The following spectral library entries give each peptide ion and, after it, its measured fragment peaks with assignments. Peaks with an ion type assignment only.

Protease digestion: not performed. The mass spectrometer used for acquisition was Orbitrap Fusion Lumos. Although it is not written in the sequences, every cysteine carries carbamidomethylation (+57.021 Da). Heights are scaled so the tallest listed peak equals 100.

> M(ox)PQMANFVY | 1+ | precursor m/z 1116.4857
[373.152,100] = b3
[309.154,69] = b3-CH4SO
[428.194,51] = int(PQMA)
[575.227,48] = b5
[357.157,47] = int(PQM)
[245.094,39] = b2
[511.231,37] = b5-CH4SO
[504.192,29] = b4
[101.071,28] = imm Q
[625.273,27] = b6-CH4SO
[772.338,24] = b7-CH4SO
[181.096,22] = b2-CH4SO
[440.194,21] = b4-CH4SO
[969.445,19] = y8
[542.237,17] = int(PQMAN)
[836.337,16] = b7
[317.127,16] = int(MAN)
[689.268,14] = b6
[217.100,14] = a2
[557.220,13] = b5-H2O
[476.196,12] = a4
[464.193,12] = int(MANF)
Assignment confidence: 99%

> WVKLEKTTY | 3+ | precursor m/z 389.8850
[159.091,100] = imm W
[136.075,95] = imm Y
[882.491,67] = y7
[182.081,61] = y1
[754.396,60] = y6
[512.270,34] = y4
[641.312,30] = y5
[472.275,30] = int(LEKT)
[397.222,21] = b3-NH3
[371.228,21] = int(KLE)
[283.128,16] = y2
[258.159,13] = a2
[981.559,13] = y8
[359.191,11] = int(EKT)
[623.303,10] = y5-H2O
[736.386,9] = y6-H2O
Assignment confidence: 99%